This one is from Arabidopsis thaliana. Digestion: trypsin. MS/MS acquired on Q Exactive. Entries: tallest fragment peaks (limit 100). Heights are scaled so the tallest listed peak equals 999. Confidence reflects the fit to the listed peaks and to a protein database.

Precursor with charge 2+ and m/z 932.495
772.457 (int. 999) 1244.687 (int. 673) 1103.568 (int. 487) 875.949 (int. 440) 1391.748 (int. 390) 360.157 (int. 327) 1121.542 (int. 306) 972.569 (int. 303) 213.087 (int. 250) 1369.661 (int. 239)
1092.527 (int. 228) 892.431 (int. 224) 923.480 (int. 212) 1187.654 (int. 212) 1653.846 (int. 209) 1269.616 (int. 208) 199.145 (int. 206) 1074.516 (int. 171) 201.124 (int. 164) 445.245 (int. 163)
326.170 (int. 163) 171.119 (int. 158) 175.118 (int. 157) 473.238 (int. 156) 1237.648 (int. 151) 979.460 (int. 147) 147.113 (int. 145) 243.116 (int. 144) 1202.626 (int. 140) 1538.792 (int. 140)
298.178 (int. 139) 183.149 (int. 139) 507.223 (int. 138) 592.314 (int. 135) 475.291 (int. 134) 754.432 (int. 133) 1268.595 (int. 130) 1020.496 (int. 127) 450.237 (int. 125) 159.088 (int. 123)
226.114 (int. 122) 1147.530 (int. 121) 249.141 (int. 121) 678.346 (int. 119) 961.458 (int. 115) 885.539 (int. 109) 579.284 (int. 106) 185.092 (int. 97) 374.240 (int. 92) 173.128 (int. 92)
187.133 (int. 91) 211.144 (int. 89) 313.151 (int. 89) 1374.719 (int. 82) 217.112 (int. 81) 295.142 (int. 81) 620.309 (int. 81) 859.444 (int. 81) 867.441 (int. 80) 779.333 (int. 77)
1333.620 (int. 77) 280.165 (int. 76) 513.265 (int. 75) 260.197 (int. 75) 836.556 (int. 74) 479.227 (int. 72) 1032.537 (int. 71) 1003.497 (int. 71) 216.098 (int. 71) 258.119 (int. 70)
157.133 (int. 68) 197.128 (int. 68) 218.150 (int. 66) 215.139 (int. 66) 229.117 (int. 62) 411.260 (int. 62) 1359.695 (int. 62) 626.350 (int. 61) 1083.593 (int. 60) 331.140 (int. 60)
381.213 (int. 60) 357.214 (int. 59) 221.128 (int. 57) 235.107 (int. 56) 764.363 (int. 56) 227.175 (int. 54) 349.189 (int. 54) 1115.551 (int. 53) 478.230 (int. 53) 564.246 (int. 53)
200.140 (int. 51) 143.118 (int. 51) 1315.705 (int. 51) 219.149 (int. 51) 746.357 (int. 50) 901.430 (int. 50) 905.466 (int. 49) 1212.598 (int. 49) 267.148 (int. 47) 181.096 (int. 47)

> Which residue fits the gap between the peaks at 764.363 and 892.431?
Gap: 128.068 | Match: glutamine (Q) | Residue mass: 128.059

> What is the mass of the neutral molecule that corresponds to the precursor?
The expression (m/z − 1.00728) × 2 evaluates to 1862.975 Da.

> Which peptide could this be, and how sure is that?
  IPDFFGSQSLPSLTNLK, probability 99%

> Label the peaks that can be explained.
147.11 y1, 173.13 internal SL-CO, 183.15 a2, 185.09 internal PS, 197.13 internal LT-H2O, 201.12 internal SL, 211.14 b2, 213.09 internal PD, 215.14 internal LT, 216.10 internal SQ, 260.20 y2, 267.15 internal FF-CO, 295.14 internal FF, 298.18 a3, 326.17 b3, 357.21 y3-NH3, 360.16 internal PDF, 374.24 y3, 411.26 internal LPSL, 445.25 a4, 473.24 b4, 475.29 y4, 507.22 internal PDFF, 513.27 internal PSLTN, 564.25 internal PDFFG, 592.31 a5, 620.31 b5, 626.35 internal PSLTNL, 746.36 b7-H2O, 764.36 b7, 772.46 y7, 867.44 y16-NH3++, 875.95 y16++, 885.54 y8, 892.43 b8, 923.48 precursor-H2O++, 972.57 y9, 979.46 b9, 1074.52 b10-H2O, 1083.59 y10-NH3, 1092.53 b10, 1187.65 y11, 1244.69 y12, 1374.72 y13-NH3, 1391.75 y13, 1653.85 y15